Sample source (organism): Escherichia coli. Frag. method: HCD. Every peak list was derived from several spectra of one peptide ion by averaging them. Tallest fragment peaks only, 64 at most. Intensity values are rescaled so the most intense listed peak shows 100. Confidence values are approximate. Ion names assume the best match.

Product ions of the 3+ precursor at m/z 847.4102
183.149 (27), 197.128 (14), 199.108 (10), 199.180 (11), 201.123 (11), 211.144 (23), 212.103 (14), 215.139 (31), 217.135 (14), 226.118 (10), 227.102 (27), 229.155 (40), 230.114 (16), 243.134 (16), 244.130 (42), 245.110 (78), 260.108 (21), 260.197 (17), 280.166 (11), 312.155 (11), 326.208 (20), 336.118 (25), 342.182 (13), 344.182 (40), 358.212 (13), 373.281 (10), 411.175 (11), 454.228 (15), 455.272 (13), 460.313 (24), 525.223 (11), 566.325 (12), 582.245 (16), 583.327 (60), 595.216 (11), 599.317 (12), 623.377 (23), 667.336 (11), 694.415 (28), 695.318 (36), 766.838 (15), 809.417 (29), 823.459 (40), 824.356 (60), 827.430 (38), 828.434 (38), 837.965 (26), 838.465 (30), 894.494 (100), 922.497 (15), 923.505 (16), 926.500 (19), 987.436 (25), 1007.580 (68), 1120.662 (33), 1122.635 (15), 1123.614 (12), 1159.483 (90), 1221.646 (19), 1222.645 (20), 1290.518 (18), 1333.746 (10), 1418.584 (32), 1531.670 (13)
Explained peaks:
260.197	y2
373.281	y3
460.313	y4
623.377	y5
694.415	y6
823.459	y7
894.494	y8
1007.580	y9
1120.662	y10
Call: MVHNGIEY[+44.9851]GDMQLIAEAYSLLK
ID confidence: 0.90
Theoretical neutral mass: 2539.2087 Da | Protein: 6-phosphogluconate dehydrogenase, decarboxylating (gnd, P00350) | Protein positions: 184-205 | Protein's organism: Escherichia coli | Order not fixed by the main ion series: M1-Q12, L21-K22